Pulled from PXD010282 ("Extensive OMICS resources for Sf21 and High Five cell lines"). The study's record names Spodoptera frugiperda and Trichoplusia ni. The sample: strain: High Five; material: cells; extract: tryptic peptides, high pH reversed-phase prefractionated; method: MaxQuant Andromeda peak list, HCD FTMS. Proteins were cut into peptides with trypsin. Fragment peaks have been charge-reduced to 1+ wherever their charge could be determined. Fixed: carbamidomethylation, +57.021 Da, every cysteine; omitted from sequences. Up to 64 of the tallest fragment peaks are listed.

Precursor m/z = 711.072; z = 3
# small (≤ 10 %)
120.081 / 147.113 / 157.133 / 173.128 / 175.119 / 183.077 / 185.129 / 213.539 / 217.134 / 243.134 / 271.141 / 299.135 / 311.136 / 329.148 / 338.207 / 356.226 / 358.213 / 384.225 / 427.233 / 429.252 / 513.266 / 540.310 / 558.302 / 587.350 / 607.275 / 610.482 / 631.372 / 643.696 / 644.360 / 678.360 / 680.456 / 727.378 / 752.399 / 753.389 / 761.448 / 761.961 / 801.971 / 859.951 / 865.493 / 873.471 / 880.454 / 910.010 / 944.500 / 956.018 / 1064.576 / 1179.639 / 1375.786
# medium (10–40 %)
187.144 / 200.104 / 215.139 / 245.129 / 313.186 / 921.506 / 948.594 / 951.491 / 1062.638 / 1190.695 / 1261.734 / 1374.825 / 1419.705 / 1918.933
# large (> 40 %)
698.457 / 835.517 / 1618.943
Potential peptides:
1. LAQAEPFLAQNIHPTVIIR: confident
Elemental formula: C98H159N27O26
Calculated monoisotopic mass: 2130.1950 Da
Share of listed intensity explained: 68%
Bond coverage: 13 of 18
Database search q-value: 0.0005
Cleavage: one end was not made by the enzyme
Residues whose order the peaks leave open: L1-A2, P14-I18
Fragment matches:
120.081,immonium F
157.133,a2
175.119,y1
185.129,b2
200.104,internal-AQ
217.134,internal-PF-CO
245.129,internal-PF
271.141,internal-AQA
311.136,internal-QAE-H2O
313.186,b3
329.148,internal-QAE
358.213,internal-PFL
384.225,b4
427.233,internal-LAQN
429.252,internal-PFLA
513.266,b5
631.372,y11++
698.457,y6
761.448,y13++
835.517,y7
865.493,y15-H2O++
910.010,y16++
948.594,y8
1062.638,y9
1190.695,y10
1261.734,y11
1374.825,y12
1618.943,y14